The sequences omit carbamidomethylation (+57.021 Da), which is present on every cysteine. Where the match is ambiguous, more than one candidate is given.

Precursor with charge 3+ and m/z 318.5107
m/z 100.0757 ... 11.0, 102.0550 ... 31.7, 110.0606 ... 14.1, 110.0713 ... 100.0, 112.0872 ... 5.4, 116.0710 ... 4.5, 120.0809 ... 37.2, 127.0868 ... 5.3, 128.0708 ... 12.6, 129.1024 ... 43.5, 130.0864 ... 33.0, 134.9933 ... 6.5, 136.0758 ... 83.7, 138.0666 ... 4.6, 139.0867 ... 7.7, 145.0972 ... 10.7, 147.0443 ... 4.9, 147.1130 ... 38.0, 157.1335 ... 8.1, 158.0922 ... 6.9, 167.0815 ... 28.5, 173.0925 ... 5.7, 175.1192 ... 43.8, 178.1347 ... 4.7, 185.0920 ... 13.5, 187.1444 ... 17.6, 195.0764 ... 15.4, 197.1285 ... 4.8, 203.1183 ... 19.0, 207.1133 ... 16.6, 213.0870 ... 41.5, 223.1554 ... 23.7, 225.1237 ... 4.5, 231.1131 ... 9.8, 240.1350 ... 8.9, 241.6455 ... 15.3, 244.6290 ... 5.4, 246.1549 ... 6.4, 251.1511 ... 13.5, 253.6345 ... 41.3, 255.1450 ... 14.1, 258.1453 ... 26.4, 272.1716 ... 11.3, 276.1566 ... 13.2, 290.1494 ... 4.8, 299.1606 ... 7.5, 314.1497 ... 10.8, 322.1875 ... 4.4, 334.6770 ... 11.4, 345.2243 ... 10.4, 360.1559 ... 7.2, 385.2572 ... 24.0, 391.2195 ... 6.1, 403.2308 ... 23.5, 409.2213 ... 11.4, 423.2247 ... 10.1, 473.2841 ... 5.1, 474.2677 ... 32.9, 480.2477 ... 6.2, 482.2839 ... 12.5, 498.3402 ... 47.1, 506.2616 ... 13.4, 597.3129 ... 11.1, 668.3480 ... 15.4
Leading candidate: ATLADHVAR
Probability correct: 99%
Could also be: -
Mods: none
Precursor error: +1.3 ppm
Share of listed intensity explained: 23%
Bond coverage: 7 of 8
Taxon: Bombyx mori
Measured neutral mass: 952.510 Da
Residues the ladder does not order: A1-T2
Explained peaks: imm. H = 110.0713, imm. R-NH3 = 112.0872, a2 = 145.0972, y1-NH3 = 158.0922, b2 = 173.0925, y1 = 175.1192, y4^2 = 241.6455, y2 = 246.1549, y5^2 = 299.1606, y6^2 = 334.6770, y3 = 345.2243, y7^2 = 391.2195, y4 = 482.2839, y5 = 597.3129, y6 = 668.3480

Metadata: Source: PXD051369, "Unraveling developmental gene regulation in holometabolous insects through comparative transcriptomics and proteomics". Organism: Bombyx mori. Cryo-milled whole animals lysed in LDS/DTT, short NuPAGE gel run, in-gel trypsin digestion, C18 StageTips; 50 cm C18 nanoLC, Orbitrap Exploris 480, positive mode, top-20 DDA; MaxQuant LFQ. Recorded for this sample: material: whole animal; time: egg, freshly laid (white); stage: egg. For digestion, trypsin was used. Data were collected with HCD fragmentation on Orbitrap Exploris 480.